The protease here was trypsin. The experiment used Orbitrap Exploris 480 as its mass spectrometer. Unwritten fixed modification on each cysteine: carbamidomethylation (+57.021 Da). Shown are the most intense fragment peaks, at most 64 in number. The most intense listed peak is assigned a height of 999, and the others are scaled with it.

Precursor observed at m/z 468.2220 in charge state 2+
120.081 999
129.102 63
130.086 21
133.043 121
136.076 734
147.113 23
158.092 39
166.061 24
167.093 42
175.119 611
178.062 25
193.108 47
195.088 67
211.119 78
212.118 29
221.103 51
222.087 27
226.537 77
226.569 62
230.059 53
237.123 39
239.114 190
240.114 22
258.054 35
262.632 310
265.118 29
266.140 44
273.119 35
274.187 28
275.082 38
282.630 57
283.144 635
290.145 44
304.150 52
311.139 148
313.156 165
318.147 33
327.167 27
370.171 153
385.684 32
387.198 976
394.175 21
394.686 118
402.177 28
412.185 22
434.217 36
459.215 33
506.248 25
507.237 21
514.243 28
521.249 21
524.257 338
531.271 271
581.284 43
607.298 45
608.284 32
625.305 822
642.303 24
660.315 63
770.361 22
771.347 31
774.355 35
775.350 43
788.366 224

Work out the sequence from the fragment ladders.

For precursor m/z 468.2220 and charge 2+: neutral mass 934.429 Da.

The y-ion series, read from the C-terminus, with a start of 19.018 (water plus a proton):
y1 175.119: +156.101 = R
y2 290.145: +115.026 = D
y3 387.198: +97.053 = P
y4 524.257: +137.059 = H
y5 625.305: +101.048 = T
y6 788.366: +163.061 = Y
From the last y ion up to MH+: 147.07 = F

From the N-terminus, the b series, with one proton (1.007) as its origin:
b2 311.139: +310.132 = a gap, perhaps F + Y
b3 412.185: +101.046 = T

FYTHPDR, calculated mass 934.430 Da, is the peptide that was matched.

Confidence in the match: 0.99
Peak identities:
- F immonium, 120.081
- Y immonium, 136.076
- y1-NH3, 158.092
- y1, 175.119
- int TH-CO, 211.119
- int TH-H2O, 221.103
- int YT-CO, 237.123
- int TH, 239.114
- y4++, 262.632
- int YT, 265.118
- y2-NH3, 273.119
- a2, 283.144
- y2, 290.145
- y5-H2O++, 304.150
- b2, 311.139
- y5++, 313.156
- y3-NH3, 370.171
- y6-H2O++, 385.684
- y3, 387.198
- b3-H2O, 394.175
- y6++, 394.686
- int YTH, 402.177
- b3, 412.185
- p-H2O++, 459.215
- y4-H2O, 506.248
- y4, 524.257
- y5-H2O, 607.298
- y5-NH3, 608.284
- y5, 625.305
- y6-H2O, 770.361
- y6-NH3, 771.347
- y6, 788.366